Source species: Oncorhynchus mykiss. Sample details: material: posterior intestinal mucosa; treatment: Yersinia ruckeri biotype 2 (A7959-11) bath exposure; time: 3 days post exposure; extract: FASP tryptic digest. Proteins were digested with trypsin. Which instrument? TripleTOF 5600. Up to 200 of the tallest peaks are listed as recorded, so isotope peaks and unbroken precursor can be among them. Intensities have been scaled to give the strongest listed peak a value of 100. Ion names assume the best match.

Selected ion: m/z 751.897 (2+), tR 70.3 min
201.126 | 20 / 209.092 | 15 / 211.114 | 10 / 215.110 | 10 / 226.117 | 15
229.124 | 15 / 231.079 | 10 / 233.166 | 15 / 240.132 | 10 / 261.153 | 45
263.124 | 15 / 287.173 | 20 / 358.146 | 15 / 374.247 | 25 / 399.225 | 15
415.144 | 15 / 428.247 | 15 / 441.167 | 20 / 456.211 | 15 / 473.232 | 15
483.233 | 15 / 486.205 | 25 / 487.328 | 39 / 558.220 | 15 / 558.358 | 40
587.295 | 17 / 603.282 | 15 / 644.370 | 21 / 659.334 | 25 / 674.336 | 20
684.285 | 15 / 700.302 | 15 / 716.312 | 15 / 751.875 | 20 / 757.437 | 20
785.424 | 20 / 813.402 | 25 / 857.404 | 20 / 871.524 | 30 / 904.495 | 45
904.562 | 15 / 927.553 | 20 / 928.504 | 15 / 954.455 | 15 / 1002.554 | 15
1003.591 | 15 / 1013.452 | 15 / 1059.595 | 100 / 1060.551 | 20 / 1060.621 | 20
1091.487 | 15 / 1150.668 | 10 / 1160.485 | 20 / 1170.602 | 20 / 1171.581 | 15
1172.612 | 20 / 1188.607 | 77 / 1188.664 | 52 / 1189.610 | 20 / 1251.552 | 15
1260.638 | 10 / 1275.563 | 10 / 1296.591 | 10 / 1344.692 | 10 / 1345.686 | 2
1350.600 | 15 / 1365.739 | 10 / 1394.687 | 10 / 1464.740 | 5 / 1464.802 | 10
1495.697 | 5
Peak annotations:
* 261.153 = y2 +NK
* 487.328 = y4 +LL
* 558.358 = y5 +A
* 871.524 = y8 +DVV
* 1002.554 = y9 +M
* 1059.595 = y10 +G
* 1188.607 = y11 +E
* 1344.692 = y13 +GV
* 1170.602 = y11-H2O
* 1171.581 = y11-NH3
* 1189.610 = y11 isotope
* 1345.686 = y13 isotope
Match: ASGVEGMDVVALLNK - high, 99%
Cleavages seen: 8 of 14; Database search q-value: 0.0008; Order not fixed by the main ion series: A1-S2, G3-V4, D8-V10, N14-K15